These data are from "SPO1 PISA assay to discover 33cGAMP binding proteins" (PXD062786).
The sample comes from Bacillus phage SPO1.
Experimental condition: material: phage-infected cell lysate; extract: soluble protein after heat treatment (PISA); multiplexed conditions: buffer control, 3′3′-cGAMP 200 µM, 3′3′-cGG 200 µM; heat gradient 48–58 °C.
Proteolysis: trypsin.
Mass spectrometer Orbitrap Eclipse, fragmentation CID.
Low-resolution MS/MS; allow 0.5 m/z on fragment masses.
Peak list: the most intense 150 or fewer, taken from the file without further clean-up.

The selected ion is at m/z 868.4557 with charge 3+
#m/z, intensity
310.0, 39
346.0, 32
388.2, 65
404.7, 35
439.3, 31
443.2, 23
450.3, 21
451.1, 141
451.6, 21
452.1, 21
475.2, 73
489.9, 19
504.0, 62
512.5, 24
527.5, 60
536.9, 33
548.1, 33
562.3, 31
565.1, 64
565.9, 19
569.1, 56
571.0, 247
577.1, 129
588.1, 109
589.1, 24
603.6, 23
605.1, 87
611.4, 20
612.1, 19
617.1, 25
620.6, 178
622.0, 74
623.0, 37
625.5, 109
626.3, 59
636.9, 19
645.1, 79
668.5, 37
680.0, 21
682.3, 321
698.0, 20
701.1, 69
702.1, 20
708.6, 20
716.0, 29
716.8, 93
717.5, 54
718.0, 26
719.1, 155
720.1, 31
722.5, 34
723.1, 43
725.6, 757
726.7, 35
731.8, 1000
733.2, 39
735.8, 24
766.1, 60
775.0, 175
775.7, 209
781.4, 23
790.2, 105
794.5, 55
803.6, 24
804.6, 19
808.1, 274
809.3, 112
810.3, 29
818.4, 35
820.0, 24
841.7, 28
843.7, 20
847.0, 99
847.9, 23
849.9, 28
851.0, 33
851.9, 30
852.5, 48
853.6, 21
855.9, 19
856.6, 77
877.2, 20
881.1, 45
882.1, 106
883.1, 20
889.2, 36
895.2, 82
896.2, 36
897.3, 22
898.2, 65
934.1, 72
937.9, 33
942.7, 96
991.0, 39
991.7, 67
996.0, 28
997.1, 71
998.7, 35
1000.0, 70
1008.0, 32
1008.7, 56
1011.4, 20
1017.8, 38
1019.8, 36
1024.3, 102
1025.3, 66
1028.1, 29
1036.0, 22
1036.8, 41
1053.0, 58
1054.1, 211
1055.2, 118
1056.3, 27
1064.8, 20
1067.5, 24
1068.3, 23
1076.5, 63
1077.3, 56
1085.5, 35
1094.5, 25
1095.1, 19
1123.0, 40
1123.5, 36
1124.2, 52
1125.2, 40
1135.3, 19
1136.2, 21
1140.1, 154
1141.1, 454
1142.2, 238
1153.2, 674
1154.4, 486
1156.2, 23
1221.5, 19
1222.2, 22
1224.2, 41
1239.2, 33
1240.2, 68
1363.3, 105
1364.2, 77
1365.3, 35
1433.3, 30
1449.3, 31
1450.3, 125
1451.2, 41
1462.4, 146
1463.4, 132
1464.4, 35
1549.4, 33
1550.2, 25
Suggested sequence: [TMTpro]-GILGYSEEPLVSGDYN[Ammonia-loss]GNK[TMTpro] 0.50 / [TMTpro]-GILGYSEEPLVSGDYNGN[Ammonia-loss]K[TMTpro] 0.20 / anything else 0.30
Observed mass: 2602.345 Da
Labelled peaks (first sequence): 451.1 -> y1, 565.1 -> y2, 622.0 -> y3, 719.1 -> y4, 882.1 -> y5, 997.1 -> y6, 1054.1 -> y7, 1141.1 -> y8, 1240.2 -> y9, 620.6 -> y9^2, 1450.3 -> y11, 725.6 -> y11^2, 588.1 -> b3, 645.1 -> b4, 808.1 -> b5, 895.2 -> b6, 1024.3 -> b7, 1153.2 -> b8, 577.1 -> b8^2, 625.5 -> b9^2, 1363.3 -> b10, 682.3 -> b10^2, 1462.4 -> b11, 731.8 -> b11^2, 775.7 -> b12^2, 942.7 -> b15^2, 605.1 -> y3-NH3, 716.8 -> y11-H2O^2, 571.0 -> y8^2 or b3-NH3, 790.2 -> y12^2 or b5-H2O, 565.9 -> y2 isotope, 589.1 -> b3 isotope, 623.0 -> y3 isotope, 720.1 -> y4 isotope, 809.3 -> b5 isotope, 883.1 -> y5 isotope, 896.2 -> b6 isotope, 1025.3 -> b7 isotope, 1055.2 -> y7 isotope, 1142.2 -> y8 isotope, 1364.2 -> b10 isotope, 1451.2 -> y11 isotope, 1463.4 -> b11 isotope